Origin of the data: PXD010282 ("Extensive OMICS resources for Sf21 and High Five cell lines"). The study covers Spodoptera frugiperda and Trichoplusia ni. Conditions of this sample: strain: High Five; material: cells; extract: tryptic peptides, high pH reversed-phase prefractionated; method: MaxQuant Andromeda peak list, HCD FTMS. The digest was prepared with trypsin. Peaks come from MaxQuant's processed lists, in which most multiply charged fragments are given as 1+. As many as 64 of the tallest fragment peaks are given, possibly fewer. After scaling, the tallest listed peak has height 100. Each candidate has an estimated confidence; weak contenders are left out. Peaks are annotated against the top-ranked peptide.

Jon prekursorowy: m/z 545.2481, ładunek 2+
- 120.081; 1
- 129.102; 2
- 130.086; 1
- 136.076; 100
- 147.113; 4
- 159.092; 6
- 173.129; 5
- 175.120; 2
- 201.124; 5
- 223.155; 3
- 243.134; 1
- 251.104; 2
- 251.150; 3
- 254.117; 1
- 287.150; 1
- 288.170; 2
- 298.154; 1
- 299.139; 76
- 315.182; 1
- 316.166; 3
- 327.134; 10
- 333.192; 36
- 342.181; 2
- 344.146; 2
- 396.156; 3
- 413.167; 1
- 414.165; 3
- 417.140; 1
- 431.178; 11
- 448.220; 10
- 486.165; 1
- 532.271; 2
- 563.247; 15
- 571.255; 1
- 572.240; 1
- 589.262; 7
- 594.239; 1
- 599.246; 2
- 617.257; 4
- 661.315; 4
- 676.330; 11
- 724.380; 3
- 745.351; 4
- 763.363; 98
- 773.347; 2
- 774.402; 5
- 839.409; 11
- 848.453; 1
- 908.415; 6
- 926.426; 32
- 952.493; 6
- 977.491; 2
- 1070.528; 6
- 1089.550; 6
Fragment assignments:
- y1 +K, 147.113
- y2 +W, 333.192
- y3 +D, 448.220
- y4 +D, 563.247
- y5 +I, 676.330
- y6 +S, 763.363
- y7 +Y, 926.426
- b2 +YY, 327.134
- b3 +S, 414.165
- y1-H2O, 129.102
- y1-NH3, 130.086
- y2-H2O, 315.182
- y2-NH3, 316.166
- y6-H2O, 745.351
- y7-H2O, 908.415
- b3-H2O, 396.156
- a2, 299.139
- SI-CO internal, 173.129
- SI internal, 201.124
- YS internal, 251.104
- IDD internal, 344.146
- DDW internal, 417.140
- SIDD internal, 431.178
- imm. Y, 136.076
- imm. W, 159.092
What it could be: {"YYSIDDWK": "confident"}
PTMs: none
Error: +0.2 ppm
Backbone bonds with an ion: 7 of 7
Protein match: GMP reductase (LOC113494314, A0A7E5VJD3)
Location: 79-86
Species: Trichoplusia ni
Precursor neutral mass: 1088.482 Da
Order not shown by the fragments: none